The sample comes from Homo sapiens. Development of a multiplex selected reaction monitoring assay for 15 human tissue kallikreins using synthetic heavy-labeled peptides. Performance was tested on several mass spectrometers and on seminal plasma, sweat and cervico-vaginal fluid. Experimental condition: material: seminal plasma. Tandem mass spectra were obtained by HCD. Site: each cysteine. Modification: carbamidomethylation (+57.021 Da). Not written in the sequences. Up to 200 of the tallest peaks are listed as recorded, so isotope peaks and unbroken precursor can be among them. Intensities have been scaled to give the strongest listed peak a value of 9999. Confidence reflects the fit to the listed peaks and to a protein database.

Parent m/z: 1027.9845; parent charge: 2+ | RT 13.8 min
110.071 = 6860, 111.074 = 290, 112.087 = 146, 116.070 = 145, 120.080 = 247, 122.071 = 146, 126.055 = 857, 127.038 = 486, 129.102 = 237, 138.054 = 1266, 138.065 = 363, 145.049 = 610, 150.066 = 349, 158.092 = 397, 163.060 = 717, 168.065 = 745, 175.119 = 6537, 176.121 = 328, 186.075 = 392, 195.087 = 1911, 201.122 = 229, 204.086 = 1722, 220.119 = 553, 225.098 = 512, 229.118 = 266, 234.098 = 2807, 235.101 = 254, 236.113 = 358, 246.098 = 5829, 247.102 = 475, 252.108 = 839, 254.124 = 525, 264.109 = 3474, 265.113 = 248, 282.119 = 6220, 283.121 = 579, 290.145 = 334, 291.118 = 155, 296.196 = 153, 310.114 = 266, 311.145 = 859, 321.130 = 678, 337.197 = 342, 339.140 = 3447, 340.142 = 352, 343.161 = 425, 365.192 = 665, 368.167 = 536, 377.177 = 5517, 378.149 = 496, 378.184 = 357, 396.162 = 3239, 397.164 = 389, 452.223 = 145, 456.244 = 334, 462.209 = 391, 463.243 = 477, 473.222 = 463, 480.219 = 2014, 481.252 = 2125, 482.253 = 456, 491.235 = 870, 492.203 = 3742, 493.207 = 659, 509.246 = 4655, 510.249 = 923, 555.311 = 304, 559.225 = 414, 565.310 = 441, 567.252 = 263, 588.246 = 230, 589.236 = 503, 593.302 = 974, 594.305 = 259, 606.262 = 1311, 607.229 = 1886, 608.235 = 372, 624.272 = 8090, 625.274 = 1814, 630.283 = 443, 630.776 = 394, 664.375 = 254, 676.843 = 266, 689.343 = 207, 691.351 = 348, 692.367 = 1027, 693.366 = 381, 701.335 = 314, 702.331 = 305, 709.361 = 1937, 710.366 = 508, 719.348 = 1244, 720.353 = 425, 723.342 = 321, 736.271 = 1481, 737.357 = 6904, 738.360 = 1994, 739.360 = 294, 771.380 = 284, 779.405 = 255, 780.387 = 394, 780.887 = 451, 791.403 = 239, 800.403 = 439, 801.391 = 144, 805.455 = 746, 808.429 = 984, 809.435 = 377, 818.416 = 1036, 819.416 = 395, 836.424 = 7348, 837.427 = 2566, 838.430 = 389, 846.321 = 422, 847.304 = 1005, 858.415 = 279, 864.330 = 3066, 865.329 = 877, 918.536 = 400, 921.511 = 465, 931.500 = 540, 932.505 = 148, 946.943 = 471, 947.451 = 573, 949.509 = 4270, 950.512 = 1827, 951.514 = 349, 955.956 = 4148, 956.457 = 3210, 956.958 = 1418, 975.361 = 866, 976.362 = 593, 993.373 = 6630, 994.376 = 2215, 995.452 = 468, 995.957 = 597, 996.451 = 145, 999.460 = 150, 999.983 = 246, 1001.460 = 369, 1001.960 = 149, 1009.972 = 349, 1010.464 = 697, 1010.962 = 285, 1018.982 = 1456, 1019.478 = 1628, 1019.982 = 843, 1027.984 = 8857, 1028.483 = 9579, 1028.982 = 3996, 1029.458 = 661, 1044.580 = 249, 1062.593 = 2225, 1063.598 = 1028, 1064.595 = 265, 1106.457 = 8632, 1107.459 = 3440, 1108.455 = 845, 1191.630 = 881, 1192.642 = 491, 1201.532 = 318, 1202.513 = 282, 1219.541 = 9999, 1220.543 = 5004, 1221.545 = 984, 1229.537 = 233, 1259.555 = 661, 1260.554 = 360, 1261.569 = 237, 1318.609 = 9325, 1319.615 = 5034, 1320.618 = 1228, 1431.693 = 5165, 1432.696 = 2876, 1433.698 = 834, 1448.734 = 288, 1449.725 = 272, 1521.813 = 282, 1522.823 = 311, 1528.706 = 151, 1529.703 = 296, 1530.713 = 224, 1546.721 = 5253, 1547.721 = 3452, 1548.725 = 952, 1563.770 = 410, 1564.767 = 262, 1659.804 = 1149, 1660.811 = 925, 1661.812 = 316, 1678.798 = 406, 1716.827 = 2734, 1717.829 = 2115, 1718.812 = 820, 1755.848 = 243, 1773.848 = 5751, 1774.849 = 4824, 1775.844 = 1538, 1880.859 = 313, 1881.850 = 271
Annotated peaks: y10 (1219.541); precursor++ isotope (1028.483); y11 (1318.609); precursor++ (1027.984); y9 (1106.457); b7 (624.272); b9 (836.424); b8 (737.357); H immonium (110.071); y8 (993.373); y1 (175.119); b3 (282.119); y16 (1773.848); y3 (377.177); y13 (1546.721); y12 (1431.693); y11 isotope (1319.615); y10 isotope (1220.543); y16 isotope (1774.849); b6 (509.246); b10 (949.509); y17++ (955.956); precursor++ 2nd isotope (1028.982); y4 (492.203); b3-H2O (264.109); y13 isotope (1547.721); b4 (339.140); y9 isotope (1107.459); b5 (396.162); y17++ isotope (956.457); y7 (864.330); y12 isotope (1432.696); y15 (1716.827); b9 isotope (837.427); b11 (1062.593); y8 isotope (994.376); a6 (481.252); y15 isotope (1717.829); b8 isotope (738.360); a8 (709.361); internal HG (195.087); y5 (607.229); b10 isotope (950.512); b7 isotope (625.274); precursor-H2O++ isotope (1019.478); y16 2nd isotope (1775.844); y6 (736.271); precursor-H2O++ (1018.982); y17++ 2nd isotope (956.958); b7-H2O (606.262); b8-H2O (719.348); y11 2nd isotope (1320.618); y14 (1659.804); b9-H2O (818.416); b11 isotope (1063.598); y7-NH3 (847.304); y10 2nd isotope (1221.545); a9 (808.429); y13 2nd isotope (1548.725); y14 isotope (1660.811); b6 isotope (510.249); b12 (1191.630); y7 isotope (865.329); b6-H2O (491.235); y8-H2O (975.361); a4 (311.145); y9 2nd isotope (1108.455); precursor-H2O++ 2nd isotope (1019.982); internal HGG (252.108); y12 2nd isotope (1433.698); b4-H2O (321.130); internal HGGL (365.192); y4 isotope (493.207); y8-H2O isotope (976.362); b3 isotope (283.121); y17-H2O++ isotope (947.451); b10-H2O (931.500); a5 (368.167); a3 (254.124); internal SH (225.098); a8 isotope (710.366); b5-H2O (378.149); b12 isotope (1192.642); y17-H2O++ (946.943); a10 (921.511); a6 isotope (482.253); internal GGLD (343.161); b8-H2O isotope (720.353); y7-H2O (846.321); b15 (1563.770); b16 (1678.798); y1-NH3 (158.092); b9-H2O isotope (819.416); b5 isotope (397.164); b9 2nd isotope (838.430); a9 isotope (809.435); y5 isotope (608.235); y3 isotope (378.184); b4 isotope (340.142); b10 2nd isotope (951.514); y2 (290.145); y1 isotope (176.121); y10-H2O (1201.532); y14 2nd isotope (1661.812); b18 (1880.859); y13-NH3 (1529.703); b8 2nd isotope (739.360); H immonium isotope (111.074); b14 (1448.734); y10-NH3 (1202.513); b18 isotope (1881.850); internal LD (229.118); b11 2nd isotope (1064.595); b15 isotope (1564.767); b11-H2O (1044.580); b3-H2O isotope (265.113); y16-H2O (1755.848); internal LD-CO (201.122); y13-NH3 isotope (1530.713); y13-H2O (1528.706); b10-H2O isotope (932.505); R-NH3 immonium (112.087)
Proposed peptide: GSHGGLDIVIIEQEDDSDR
Match probability: 0.99
Not ruled out: none
Elemental formula: C84H135N25O35
Precursor error: -0.4 ppm
Explained intensity: 86%
Cleavages seen: 17 of 18
Source protein: Semenogelin-1 (SEMG1, P04279)
Position in protein: 429-447
Precursor neutral mass: 2053.954 Da
Order not fixed by the main ion series: G1-S2